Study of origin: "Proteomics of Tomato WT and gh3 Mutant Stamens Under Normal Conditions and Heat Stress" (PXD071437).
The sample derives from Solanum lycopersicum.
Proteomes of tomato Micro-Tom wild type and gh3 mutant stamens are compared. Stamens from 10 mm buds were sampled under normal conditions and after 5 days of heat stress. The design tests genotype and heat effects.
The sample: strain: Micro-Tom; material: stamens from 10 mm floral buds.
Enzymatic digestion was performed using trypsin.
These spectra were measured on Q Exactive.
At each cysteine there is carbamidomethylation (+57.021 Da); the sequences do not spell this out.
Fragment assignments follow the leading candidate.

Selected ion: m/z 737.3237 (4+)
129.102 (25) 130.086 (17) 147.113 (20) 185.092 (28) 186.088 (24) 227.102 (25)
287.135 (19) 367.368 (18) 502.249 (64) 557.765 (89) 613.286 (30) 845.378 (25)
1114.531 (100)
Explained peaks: 147.113 (y1 +K) | 502.249 (y4 +PEE) | 1114.531 (y9) | 557.765 (y9^2) | 287.135 (b3 +QTG) | 129.102 (y1-H2O) | 130.086 (y1-NH3) | 613.286 (y5-H2O) | 186.088 (internal GQ) | 227.102 (internal EP)
Suggested sequence: QTGQEDAGDNNKDSTAAEPEEKEPEEK, probability 60%